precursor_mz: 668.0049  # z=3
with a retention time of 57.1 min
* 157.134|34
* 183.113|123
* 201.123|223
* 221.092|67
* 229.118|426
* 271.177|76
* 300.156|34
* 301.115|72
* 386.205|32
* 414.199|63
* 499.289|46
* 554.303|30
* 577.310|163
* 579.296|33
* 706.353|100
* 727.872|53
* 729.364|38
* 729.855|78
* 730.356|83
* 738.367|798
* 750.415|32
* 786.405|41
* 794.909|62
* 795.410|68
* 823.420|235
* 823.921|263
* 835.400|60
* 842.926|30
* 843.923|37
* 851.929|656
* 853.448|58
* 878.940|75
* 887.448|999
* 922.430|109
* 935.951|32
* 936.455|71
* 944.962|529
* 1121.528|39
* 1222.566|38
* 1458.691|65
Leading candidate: LDAGGIPRTAQSEETRVW(ox)
Estimated confidence: 90%
Mass error: +0.7 ppm; Bond coverage: 13 of 17; Protein match: Calcium/calmodulin-dependent protein kinase type II subunit alpha (CAMK2A, Q9UQM7); Residues: 438-455; Protein's organism: Homo sapiens; Precursor neutral mass: 2000.993 Da; Stretches of unproven order: P7-R8, A10-Q11, T15-V17
Fragment ions:
y1+ +W(ox) 221.092
y4+ +TRV 577.310
y5+ +E 706.353
y6+ +E 835.400
y7+ +S 922.430
y9+ +AQ 1121.528
y10+ +T 1222.566
y12++ +PR 738.367
y13++ +I 794.909
y14++ +G 823.420
y15++ +G 851.929
y16++ +A 887.448
y17++ +D 944.962
b2+ +LD 229.118
b3+ +A 300.156
b5+ +GG 414.199
y12-NH3+ 1458.691
y12-H2O++ 729.364
y12-NH3++ 729.855
y15-H2O++ 842.926
y16-NH3++ 878.940
y17-H2O++ 935.951
y17-NH3++ 936.455
a2+ 201.123
a5+ 386.205
DAGG internal 301.115
PRTAQ internal 554.303
y12-NH3++ M+1 730.356
y13++ M+1 795.410
y14++ M+1 823.921

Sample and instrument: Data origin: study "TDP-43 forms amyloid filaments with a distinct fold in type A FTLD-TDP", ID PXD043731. Organism of origin: Homo sapiens. Peptides were produced with chymotrypsin as the protease. Spectra were recorded on Orbitrap Eclipse using HCD fragmentation.